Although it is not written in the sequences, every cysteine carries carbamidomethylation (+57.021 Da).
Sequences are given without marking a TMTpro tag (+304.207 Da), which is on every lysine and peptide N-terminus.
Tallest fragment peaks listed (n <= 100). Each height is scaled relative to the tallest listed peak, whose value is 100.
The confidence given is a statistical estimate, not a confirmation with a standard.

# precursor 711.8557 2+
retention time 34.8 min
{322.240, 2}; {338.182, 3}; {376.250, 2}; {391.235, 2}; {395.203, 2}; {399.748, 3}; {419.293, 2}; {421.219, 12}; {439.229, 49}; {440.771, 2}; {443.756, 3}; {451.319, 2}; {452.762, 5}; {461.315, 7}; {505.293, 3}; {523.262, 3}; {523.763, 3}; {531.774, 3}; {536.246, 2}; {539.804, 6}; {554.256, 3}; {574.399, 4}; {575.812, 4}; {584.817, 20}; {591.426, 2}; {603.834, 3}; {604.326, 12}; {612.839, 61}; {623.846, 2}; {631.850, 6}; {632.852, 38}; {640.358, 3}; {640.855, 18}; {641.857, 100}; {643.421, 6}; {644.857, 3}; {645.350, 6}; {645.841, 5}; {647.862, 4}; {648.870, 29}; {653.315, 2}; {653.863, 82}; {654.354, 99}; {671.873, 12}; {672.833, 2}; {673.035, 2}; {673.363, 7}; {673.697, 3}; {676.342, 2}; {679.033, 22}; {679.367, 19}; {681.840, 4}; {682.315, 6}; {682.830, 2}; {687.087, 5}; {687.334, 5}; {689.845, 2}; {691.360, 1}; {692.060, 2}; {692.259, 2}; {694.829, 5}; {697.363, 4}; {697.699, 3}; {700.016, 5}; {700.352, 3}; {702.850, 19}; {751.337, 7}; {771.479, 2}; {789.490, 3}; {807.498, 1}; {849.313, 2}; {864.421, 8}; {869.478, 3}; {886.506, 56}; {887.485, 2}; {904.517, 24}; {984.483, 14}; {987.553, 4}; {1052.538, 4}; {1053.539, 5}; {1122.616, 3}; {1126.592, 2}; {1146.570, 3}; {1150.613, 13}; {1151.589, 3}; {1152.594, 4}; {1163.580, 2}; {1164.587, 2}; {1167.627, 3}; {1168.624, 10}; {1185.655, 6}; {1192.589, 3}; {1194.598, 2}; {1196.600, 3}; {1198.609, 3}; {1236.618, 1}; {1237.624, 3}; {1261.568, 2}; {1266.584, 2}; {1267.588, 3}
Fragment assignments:
y2 338.182
y3-H2O 421.219
y3 439.229
b5-H3PO4 2+ 443.756
b1 461.315
y4-H2O 536.246
y4 554.256
b2 574.399
b7-H3PO4 2+ 575.812
b3-H3PO4 643.421
y5 682.315
prec-H2O 2+ 702.850
y6-H3PO4 751.337
b4-H3PO4 771.479
y6 849.313
y7-H3PO4 864.421
b5-H3PO4 886.506
b5 984.483
b6-H3PO4 987.553
b7-H3PO4 1150.613
Call: RLS(ph)QDTYR, 0.98
Molecular formula: C51[13C]7H97N16[15N]2O21P | Monoisotopic mass: 1421.6989 Da | Cleavages seen: 6 of 7 | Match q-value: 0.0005 | Protein match: Neutrophil cytosol factor 1 (Ncf1, Q09014) | Taxon: Mus musculus | Residues whose order the peaks leave open: Y7-R8

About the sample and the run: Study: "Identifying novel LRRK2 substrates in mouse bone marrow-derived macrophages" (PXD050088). Derived from Mus musculus. Experimental condition: material: bone marrow-derived macrophages. The protein sample was treated with trypsin for digestion. Instrument = Orbitrap Eclipse; fragmentation = CID.